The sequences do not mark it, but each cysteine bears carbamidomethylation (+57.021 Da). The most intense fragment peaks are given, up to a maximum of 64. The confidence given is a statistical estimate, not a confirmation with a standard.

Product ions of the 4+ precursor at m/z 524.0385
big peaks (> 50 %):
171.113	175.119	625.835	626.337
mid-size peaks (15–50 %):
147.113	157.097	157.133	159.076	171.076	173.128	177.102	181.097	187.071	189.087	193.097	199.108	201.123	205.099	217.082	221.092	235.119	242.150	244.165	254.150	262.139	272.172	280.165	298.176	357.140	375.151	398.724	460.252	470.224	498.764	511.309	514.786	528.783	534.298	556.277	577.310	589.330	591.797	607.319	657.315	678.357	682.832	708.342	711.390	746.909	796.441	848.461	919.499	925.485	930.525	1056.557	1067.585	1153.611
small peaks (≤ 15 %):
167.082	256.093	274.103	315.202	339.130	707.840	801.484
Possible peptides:
1) TDGTILAGPSIHELVAQKDK - 0.99
Calculated mass: 2092.1164 Da
Cleavages seen: 11 of 19
From protein: Iron-regulated protein (VSAL_I1786, B6EN60)
Residues: 317-336
Organism: Aliivibrio salmonicida
Measured neutral mass: 2092.125 Da
Marked peaks:
y1	147.113
y2	262.139
y5	589.330
y7	801.484
y8	930.525
y9	1067.585
y9++	534.298
y13++	711.390
y14++	746.909
b2	217.082
b3	274.103
b4	375.151
y11-NH3++	625.835
b3-H2O	256.093
b4-H2O	357.140
b5-H2O	470.224
a2	189.087
int(LAG)	242.150
int(PSI-H2O)	280.165
int(PSI)	298.176
y11-NH3++ isotope	626.337
Looks chimeric with: YGTPPHAGLAFGLDR, 3+, precursor 524.60. Ions: y1 175.119, b2 221.092, y4 460.252, y5 607.319, y6 678.357, y8 848.461, y9 919.499, y10 1056.557, y11 1153.611

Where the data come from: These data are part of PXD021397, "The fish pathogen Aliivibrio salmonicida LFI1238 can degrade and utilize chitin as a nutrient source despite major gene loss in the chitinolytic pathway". Sample: Aliivibrio salmonicida LFI1238. The sample: strain: LFI1238; medium: minimal medium with 1% beta-chitin as sole carbon source; time: mid-exponential phase. The peptides result from digestion with trypsin. Data were collected with HCD fragmentation on Q Exactive.